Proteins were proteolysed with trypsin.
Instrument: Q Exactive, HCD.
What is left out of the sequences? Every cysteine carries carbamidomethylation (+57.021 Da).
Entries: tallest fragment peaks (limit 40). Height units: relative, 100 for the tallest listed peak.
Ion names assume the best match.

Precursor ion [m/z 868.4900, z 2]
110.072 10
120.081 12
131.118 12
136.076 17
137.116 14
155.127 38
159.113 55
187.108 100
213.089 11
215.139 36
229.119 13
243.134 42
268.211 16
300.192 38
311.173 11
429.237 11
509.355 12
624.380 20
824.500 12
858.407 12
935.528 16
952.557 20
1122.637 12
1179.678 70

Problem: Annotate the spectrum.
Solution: y1+ +K(+8.01) 155.127, y2+ +I 268.211, y4+ +QL 509.355, y5+ +D 624.380, y7+ +TV 824.500, y8+ +Q 952.557, y11+ +GGI 1179.678, b2+ +SV 187.108, b3+ +I 300.192, b4+ +E 429.237, y1-H2O+ 137.116, y8-NH3+ 935.528, a2+ 159.113, int. IE-CO 215.139, int. IE 243.134

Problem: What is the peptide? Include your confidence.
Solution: SVIEQGGIQTVDQLIK(+8.01)
Estimated confidence: very high

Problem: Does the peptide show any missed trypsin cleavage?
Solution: No, none.

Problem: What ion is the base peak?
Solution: The peak at m/z 187.108 comes from b2+, that is, the first 2 residues (SV), charge 1+.

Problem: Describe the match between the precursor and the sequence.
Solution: The theoretical m/z is 868.4876, which gives an error of +2.7 ppm.